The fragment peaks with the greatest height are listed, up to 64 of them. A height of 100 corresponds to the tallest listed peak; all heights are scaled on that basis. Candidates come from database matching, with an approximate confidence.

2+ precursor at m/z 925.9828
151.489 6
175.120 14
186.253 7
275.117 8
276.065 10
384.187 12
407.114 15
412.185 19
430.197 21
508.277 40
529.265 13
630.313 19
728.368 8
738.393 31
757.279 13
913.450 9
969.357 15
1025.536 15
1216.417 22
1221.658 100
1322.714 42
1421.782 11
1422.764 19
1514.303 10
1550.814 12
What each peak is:
  175.120 y1 +R
  738.393 y6
  1025.536 y9 +SSI
  1221.658 y11 +PV
  1322.714 y12 +T
  1421.782 y13 +V
  1550.814 y14 +E
  430.197 b4
  529.265 b5 +V
  630.313 b6 +T
  412.185 b4-H2O
Proposed peptide: DGKEVTPVSSIPVETHR (confident)
Modified residues: none | Molecular formula: C79H131N23O28 | Theoretical neutral mass: 1849.9534 Da | Mass error: -1.3 ppm | Cleavages seen: 7 of 16 | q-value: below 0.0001 | Protein: Endoplasmic reticulum transmembrane helix translocase (ATP13A1, Q9HD20) | Location: 553-569 | Protein's organism: Homo sapiens | Precursor neutral mass: 1849.951 Da

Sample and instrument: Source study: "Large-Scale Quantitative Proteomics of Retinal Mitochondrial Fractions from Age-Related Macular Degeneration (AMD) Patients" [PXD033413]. Origin (species): Homo sapiens. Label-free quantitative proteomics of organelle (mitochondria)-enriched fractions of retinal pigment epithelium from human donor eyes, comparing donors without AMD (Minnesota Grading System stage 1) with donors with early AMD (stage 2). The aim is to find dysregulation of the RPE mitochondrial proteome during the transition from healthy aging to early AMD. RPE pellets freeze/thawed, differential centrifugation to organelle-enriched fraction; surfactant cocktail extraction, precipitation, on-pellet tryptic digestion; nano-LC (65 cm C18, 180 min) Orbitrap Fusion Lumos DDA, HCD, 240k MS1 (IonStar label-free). Sample conditions: material: retinal pigment epithelium, organelle-enriched fraction; clinical group: no AMD (Minnesota Grading System stage 1). The digesting enzyme was trypsin. Data were collected on Orbitrap Fusion Lumos.